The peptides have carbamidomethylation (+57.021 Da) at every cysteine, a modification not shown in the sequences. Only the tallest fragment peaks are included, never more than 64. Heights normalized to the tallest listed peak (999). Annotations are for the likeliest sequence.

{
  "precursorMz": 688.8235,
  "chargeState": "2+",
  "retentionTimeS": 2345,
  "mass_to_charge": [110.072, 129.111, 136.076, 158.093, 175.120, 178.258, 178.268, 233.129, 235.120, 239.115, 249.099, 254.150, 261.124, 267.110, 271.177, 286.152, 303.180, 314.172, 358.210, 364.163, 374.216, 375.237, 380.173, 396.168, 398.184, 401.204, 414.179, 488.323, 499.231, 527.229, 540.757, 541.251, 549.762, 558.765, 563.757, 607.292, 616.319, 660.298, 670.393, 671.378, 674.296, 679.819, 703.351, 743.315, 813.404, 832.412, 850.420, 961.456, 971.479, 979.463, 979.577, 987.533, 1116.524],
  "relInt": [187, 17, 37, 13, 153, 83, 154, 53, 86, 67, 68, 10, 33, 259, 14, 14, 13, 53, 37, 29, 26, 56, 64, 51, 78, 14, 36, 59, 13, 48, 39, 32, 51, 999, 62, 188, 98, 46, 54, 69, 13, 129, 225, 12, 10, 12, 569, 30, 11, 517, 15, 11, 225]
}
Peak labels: 110.07 (Imm-H); 136.08 (Imm-Y); 158.09 (y1-NH3); 175.12 (y1); 233.13 (a2); 235.12 (int(PH)); 239.12 (int(HE-CO)); 249.10 (int(HE-H2O)); 261.12 (b2); 267.11 (int(HE)); 286.15 (y2-NH3); 303.18 (y2); 364.16 (int(PHE)); 374.22 (y3); 380.17 (b3-H2O); 396.17 (int(HEF-H2O)); 398.18 (b3); 414.18 (int(HEF)); 499.23 (a4); 527.23 (b4); 549.76 (y10-H2O++); 558.77 (y10++); 607.29 (y11++); 616.32 (y6); 674.30 (b5); 679.82 (prec-H2O++); 703.35 (y7); 743.32 (b6-H2O); 832.41 (y8-H2O); 850.42 (y8); 961.46 (y9-H2O); 979.46 (y9); 1116.52 (y10)
Peptide candidates:
#1 YPHEFSGGQAQR	99%
Mods: none | Precursor error: +4.0 ppm | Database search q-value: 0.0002 | Protein match: Oligopeptide ABC transporter, ATP-binding protein (oppF, Q2K5M0) | Precursor neutral mass: 1375.632 Da | Residues whose order the peaks leave open: G7-Q9

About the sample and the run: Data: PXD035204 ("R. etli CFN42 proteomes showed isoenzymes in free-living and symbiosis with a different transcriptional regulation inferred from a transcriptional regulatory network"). The sample is from Rhizobium etli CFN 42. Enzymatic digestion was performed using trypsin. Instrument used: LTQ. Fragmentation used: HCD.